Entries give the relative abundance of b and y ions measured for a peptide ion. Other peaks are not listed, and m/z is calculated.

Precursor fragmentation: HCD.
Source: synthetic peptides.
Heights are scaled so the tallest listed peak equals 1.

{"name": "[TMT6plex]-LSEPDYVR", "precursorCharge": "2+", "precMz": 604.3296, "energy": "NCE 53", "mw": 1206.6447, "ions": [[175.119, 1.00, "y1"], [274.187, 0.11, "y2"], [343.254, 0.38, "b1"], [430.286, 0.27, "b2"], [437.251, 0.35, "y3"], [552.278, 0.01, "y4"], [559.329, 0.26, "b3"], [649.330, 0.08, "y5"], [656.382, 0.02, "b4"], [771.409, 0.15, "b5"]]}

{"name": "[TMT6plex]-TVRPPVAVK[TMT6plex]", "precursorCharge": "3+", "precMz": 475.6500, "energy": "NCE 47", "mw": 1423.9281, "ions": [[293.697, 0.06, "b3(2+)"], [331.218, 0.70, "b1"], [342.224, 0.03, "b4(2+)"], [371.755, 0.05, "y5(2+)"], [376.276, 1.00, "y1"], [390.750, 0.06, "b5(2+)"], [420.281, 0.11, "y6(2+)"], [430.286, 0.59, "b2"], [440.284, 0.06, "b6(2+)"], [475.344, 0.62, "y2"], [475.803, 0.12, "b7(2+)"], [498.332, 0.02, "y7(2+)"], [525.337, 0.05, "b8(2+)"], [546.381, 0.78, "y3"], [547.866, 0.02, "y8(2+)"], [586.387, 0.09, "b3"], [645.450, 0.19, "y4"], [683.440, 0.06, "b4"], [742.502, 0.22, "y5"], [839.555, 0.17, "y6"], [950.598, 0.03, "b7"]]}

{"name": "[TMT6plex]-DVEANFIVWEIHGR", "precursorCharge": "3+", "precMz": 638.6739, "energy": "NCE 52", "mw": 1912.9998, "ions": [[175.119, 0.26, "y1"], [185.103, 0.02, "y3(2+)"], [232.140, 0.22, "y2"], [345.197, 0.81, "b1"], [369.199, 0.17, "y3"], [444.266, 0.49, "b2"], [482.283, 0.17, "y4"], [573.308, 1.00, "b3"], [611.326, 0.08, "y5"], [644.345, 0.56, "b4"], [758.388, 0.60, "b5"], [797.405, 0.06, "y6"], [896.474, 0.05, "y7"], [905.457, 0.05, "b6"]]}

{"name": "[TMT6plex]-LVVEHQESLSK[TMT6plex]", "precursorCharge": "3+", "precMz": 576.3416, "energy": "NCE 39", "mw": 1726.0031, "ions": [[343.254, 0.24, "b1"], [376.276, 0.26, "y1"], [404.250, 0.39, "b5(2+)"], [442.323, 0.43, "b2"], [463.308, 0.67, "y2"], [468.279, 0.25, "b6(2+)"], [529.296, 0.03, "y7(2+)"], [532.801, 0.11, "b7(2+)"], [541.391, 0.41, "b3"], [576.317, 0.05, "b8(2+)"], [576.392, 0.17, "y3"], [663.424, 0.46, "y4"], [670.434, 1.00, "b4"], [792.466, 0.33, "y5"], [807.493, 0.16, "b5"], [920.525, 0.07, "y6"], [1057.584, 0.01, "y7"]]}

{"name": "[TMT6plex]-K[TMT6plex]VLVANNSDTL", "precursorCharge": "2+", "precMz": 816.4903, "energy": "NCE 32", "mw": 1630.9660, "ions": [[132.102, 0.02, "y1"], [233.150, 0.11, "y2"], [485.347, 0.31, "b5(2+)"], [542.368, 0.40, "b6(2+)"], [587.428, 0.20, "b1"], [599.390, 0.42, "b7(2+)"], [642.906, 0.22, "b8(2+)"], [686.497, 0.16, "b2"], [700.419, 1.00, "b9(2+)"], [750.943, 0.20, "b10(2+)"], [799.581, 0.24, "b3"], [898.649, 0.24, "b4"], [969.686, 0.13, "b5"], [1083.729, 0.09, "b6"], [1197.772, 0.05, "b7"], [1399.831, 0.02, "b9"]]}

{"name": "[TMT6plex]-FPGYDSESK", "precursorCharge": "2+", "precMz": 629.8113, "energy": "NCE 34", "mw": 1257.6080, "ions": [[147.113, 0.39, "y1"], [234.145, 1.00, "y2"], [377.239, 0.66, "b1"], [450.219, 0.40, "y4"], [531.313, 0.38, "b3"], [694.376, 0.10, "b4"], [809.403, 0.80, "b5"], [882.384, 0.49, "y8"], [896.435, 0.34, "b6"], [1025.478, 0.57, "b7"], [1112.510, 0.28, "b8"]]}

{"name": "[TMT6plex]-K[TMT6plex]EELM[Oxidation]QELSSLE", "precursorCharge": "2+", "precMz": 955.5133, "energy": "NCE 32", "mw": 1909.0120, "ions": [[148.060, 0.06, "y1"], [261.145, 0.13, "y2"], [348.177, 0.03, "y3"], [435.209, 0.03, "y4"], [548.293, 0.02, "y5"], [587.428, 0.07, "b1"], [617.349, 0.21, "b6(2+)"], [681.871, 1.00, "b7(2+)"], [716.471, 0.06, "b2"], [738.413, 0.64, "b8(2+)"], [781.929, 0.38, "b9(2+)"], [825.445, 0.17, "b10(2+)"], [845.513, 0.08, "b3"], [881.987, 0.05, "b11(2+)"], [958.597, 0.08, "b4"], [1105.633, 0.04, "b5"], [1233.691, 0.02, "b6"], [1362.734, 0.04, "b7"], [1475.818, 0.02, "b8"]]}

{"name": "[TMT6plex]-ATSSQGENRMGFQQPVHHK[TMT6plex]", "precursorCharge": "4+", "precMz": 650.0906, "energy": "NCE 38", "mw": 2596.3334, "ions": [[257.171, 0.39, "y2(2+)"], [301.207, 0.16, "b1"], [325.700, 0.16, "y3(2+)"], [376.276, 1.00, "y1"], [402.255, 0.13, "b2"], [423.761, 0.05, "y5(2+)"], [489.287, 0.15, "b3"], [513.335, 0.90, "y2"], [576.319, 0.11, "b4"], [580.797, 0.10, "b9(2+)"], [650.394, 0.52, "y3"], [674.827, 0.22, "b11(2+)"], [704.378, 0.12, "b5"], [748.362, 0.26, "b12(2+)"], [761.399, 0.10, "b6"], [812.391, 0.32, "b13(2+)"], [846.515, 0.06, "y5"], [876.420, 0.26, "b14(2+)"], [890.442, 0.11, "b7"], [924.947, 0.05, "b15(2+)"], [974.481, 0.06, "b16(2+)"], [1004.485, 0.05, "b8"], [1495.716, 0.03, "b12"]]}

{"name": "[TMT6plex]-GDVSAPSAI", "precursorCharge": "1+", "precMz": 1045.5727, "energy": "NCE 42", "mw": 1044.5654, "ions": [[132.102, 0.01, "y1"], [287.192, 0.07, "b1"], [387.224, 0.02, "y4"], [402.219, 1.00, "b2"], [501.287, 0.29, "b3"], [588.319, 0.42, "b4"], [659.356, 0.07, "b5"], [756.409, 0.01, "b6"]]}

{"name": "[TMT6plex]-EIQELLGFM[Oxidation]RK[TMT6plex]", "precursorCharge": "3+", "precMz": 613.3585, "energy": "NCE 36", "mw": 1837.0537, "ions": [[266.692, 0.40, "y2(2+)"], [340.210, 0.03, "y3(2+)"], [359.213, 1.00, "b1"], [376.276, 0.74, "y1"], [413.744, 0.02, "y4(2+)"], [442.255, 0.03, "y5(2+)"], [472.297, 0.48, "b2"], [498.797, 0.02, "y6(2+)"], [532.377, 0.03, "y2"], [555.339, 0.16, "y7(2+)"], [600.355, 0.36, "b3"], [619.860, 0.02, "y8(2+)"], [683.889, 0.04, "y9(2+)"], [729.398, 0.95, "b4"], [731.900, 0.03, "b10(2+)"], [740.431, 0.07, "y10(2+)"], [826.481, 0.01, "y4"], [842.482, 0.89, "b5"], [883.502, 0.02, "y5"], [955.566, 0.23, "b6"], [996.586, 0.02, "y6"], [1012.588, 0.25, "b7"], [1159.656, 0.04, "b8"]]}

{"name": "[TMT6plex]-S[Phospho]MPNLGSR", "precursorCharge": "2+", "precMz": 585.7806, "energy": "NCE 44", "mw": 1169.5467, "ions": [[175.119, 1.00, "y1"], [262.151, 0.10, "y2"], [319.172, 0.19, "y3"], [322.180, 0.02, "y6(2+)"], [397.169, 0.23, "b1"], [432.257, 0.17, "y4"], [528.209, 0.04, "b2"], [546.299, 0.78, "y5"], [643.352, 0.54, "y6"], [739.305, 0.11, "b4"], [774.393, 0.16, "y7"]]}

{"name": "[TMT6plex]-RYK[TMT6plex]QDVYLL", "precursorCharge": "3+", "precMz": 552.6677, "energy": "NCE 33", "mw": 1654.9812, "ions": [[132.102, 0.31, "y1"], [193.639, 0.03, "b1(2+)"], [245.186, 0.33, "y2"], [453.800, 0.03, "b3(2+)"], [517.829, 0.03, "b4(2+)"], [575.343, 0.80, "b5(2+)"], [624.877, 0.44, "b6(2+)"], [706.409, 1.00, "b7(2+)"], [762.951, 0.31, "b8(2+)"]]}

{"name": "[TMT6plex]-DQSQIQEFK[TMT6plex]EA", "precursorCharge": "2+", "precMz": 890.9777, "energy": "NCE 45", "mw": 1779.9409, "ions": [[345.197, 1.00, "b1"], [473.256, 0.43, "b2"], [560.288, 0.43, "b3"], [576.355, 0.14, "y3"], [688.346, 0.69, "b4"], [723.424, 0.12, "y4"], [801.430, 0.20, "b5"], [852.466, 0.06, "y5"], [929.489, 0.13, "b6"], [980.525, 0.04, "y6"], [1058.532, 0.08, "b7"], [1093.609, 0.02, "y7"], [1205.600, 0.02, "b8"]]}

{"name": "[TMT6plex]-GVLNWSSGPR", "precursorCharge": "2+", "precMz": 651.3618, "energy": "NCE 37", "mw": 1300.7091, "ions": [[175.119, 0.23, "y1"], [272.172, 0.14, "y2"], [287.192, 0.42, "b1"], [329.193, 0.16, "y3"], [386.260, 0.56, "b2"], [416.225, 0.14, "y4"], [499.344, 0.42, "b3"], [503.257, 0.17, "y5"], [613.387, 1.00, "b4"], [689.337, 0.22, "y6"], [799.466, 0.33, "b5"], [803.379, 0.28, "y7"], [886.498, 0.34, "b6"], [916.464, 0.40, "y8"], [973.530, 0.21, "b7"], [1015.532, 0.14, "y9"], [1030.552, 0.20, "b8"]]}